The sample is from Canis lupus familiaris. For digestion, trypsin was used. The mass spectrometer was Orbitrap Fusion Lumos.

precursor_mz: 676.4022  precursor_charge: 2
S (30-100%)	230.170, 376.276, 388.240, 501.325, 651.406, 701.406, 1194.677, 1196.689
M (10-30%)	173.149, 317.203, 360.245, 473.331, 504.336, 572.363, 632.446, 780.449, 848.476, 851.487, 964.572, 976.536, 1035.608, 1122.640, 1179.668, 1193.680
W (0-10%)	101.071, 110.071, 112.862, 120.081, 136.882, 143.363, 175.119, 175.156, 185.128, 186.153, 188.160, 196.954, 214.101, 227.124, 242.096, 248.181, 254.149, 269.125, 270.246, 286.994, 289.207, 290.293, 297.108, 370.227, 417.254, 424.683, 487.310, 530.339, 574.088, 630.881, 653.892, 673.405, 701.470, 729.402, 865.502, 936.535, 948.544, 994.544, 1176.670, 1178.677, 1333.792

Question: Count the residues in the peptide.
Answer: It contains 8 residues.

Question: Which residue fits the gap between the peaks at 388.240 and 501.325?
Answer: The spacing of 113.085 matches leucine or isoleucine (L/I), whose residue mass is 113.084.

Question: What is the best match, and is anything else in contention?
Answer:
1) (tmt)-SALAEFQK(tmt) - 99%

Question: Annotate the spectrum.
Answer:
mz,ion
101.071,immonium Q
120.081,immonium F
185.128,int. AL
230.170,cleaved tag
289.207,a1
317.203,b1
360.245,a2
370.227,b2-H2O
376.276,y1
388.240,b2
473.331,a3
487.310,y2-NH3
501.325,b3
504.336,y2
572.363,b4
651.406,y3
701.406,b5
780.449,y4
848.476,b6
851.487,y5
948.544,a7
964.572,y6
976.536,b7
1035.608,y7

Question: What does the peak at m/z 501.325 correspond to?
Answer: That's b3 at m/z 501.325, in other words the first 3 residues (SAL), charge 1+.